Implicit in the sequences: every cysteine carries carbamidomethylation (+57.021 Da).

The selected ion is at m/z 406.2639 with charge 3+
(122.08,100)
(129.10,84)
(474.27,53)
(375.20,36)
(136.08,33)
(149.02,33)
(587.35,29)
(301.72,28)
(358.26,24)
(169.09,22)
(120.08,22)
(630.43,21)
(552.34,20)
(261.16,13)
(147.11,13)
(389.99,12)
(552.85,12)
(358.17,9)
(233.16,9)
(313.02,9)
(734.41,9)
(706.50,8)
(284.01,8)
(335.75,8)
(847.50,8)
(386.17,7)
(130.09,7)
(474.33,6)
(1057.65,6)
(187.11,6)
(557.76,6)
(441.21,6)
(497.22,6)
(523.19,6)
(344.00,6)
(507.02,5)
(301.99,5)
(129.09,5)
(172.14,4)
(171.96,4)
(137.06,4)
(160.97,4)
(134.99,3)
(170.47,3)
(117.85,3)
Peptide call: LKKLFLVNNK (firm, 99%)
Modified residues: none
Molecular formula: C58H101N15O13
Monoisotopic mass: 1215.7703 Da
Error: -0.4 ppm
Protein: Protein phosphatase 1 regulatory subunit 7 (PPP1R7, Q15435)
Protein positions: 166-175
Protein's organism: Homo sapiens
Measured neutral mass: 1215.770 Da
Stretches of unproven order: none
Labelled peaks:
Imm-F	120.08
y1-18	129.10
y1-17	130.09
y1	147.11
y2	261.16
y3-17	358.17
y3	375.20
y4	474.27
y9^2	552.34
y5	587.35
b5	630.43
y6	734.41
y7	847.50

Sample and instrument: Taxonomy: Homo sapiens. Digestion enzyme: trypsin. For these spectra the fragmentation method was HCD.